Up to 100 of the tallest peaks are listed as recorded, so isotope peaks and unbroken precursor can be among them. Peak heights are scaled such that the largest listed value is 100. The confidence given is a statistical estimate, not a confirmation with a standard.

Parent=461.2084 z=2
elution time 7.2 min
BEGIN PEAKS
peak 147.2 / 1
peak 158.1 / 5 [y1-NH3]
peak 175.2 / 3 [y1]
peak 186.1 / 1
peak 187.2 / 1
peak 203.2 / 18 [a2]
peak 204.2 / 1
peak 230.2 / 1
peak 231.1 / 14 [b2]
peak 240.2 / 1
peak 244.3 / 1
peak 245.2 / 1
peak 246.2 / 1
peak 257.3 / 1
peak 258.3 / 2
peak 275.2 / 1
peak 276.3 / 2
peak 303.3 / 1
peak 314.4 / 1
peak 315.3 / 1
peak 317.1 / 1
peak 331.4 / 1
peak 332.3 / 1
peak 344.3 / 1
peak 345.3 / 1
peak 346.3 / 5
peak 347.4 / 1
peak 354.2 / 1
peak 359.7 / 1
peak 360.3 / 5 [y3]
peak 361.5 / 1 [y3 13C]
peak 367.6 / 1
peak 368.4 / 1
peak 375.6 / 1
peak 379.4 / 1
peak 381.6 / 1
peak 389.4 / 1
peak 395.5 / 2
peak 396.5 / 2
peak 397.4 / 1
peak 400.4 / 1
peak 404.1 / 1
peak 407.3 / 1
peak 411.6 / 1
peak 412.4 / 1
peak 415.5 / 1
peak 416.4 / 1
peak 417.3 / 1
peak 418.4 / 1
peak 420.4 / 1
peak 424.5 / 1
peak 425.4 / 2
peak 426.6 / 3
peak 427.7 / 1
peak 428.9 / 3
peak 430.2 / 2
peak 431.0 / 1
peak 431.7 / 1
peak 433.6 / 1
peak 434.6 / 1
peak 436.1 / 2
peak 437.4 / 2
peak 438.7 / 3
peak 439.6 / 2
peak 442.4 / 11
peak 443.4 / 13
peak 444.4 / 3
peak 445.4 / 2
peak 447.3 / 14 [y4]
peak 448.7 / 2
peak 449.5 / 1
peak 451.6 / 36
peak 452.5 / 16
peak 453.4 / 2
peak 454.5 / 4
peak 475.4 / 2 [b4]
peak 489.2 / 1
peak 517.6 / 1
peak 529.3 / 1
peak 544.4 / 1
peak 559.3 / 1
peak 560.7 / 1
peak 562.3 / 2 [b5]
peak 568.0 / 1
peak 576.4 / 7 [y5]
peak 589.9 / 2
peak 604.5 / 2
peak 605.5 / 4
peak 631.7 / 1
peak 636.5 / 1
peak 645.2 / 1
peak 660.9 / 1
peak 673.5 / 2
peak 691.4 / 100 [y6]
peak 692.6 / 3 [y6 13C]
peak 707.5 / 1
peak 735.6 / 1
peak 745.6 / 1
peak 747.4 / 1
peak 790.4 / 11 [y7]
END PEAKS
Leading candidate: MVDESGQR (prob. 99%)
Mods: none
Molecular formula: C35H60N12O15S
Precursor error: +0.1 ppm
Bonds covered: 6 of 7
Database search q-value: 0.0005
Source protein: Saccharopine dehydrogenase (NAD(+), L-glutamate-forming) (A0A8W8LL21)
Location: 185-192
Observed mass: 920.402 Da
Order not shown by the fragments: G6-Q7

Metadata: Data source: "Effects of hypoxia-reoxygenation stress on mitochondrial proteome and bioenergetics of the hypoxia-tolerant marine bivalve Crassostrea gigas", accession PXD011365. Sample origin: Magallana gigas. Experimental condition: material: gill mitochondria. Proteins were digested with trypsin. Fragmentation = CID. The fragment scans are low resolution (about ±0.5 m/z).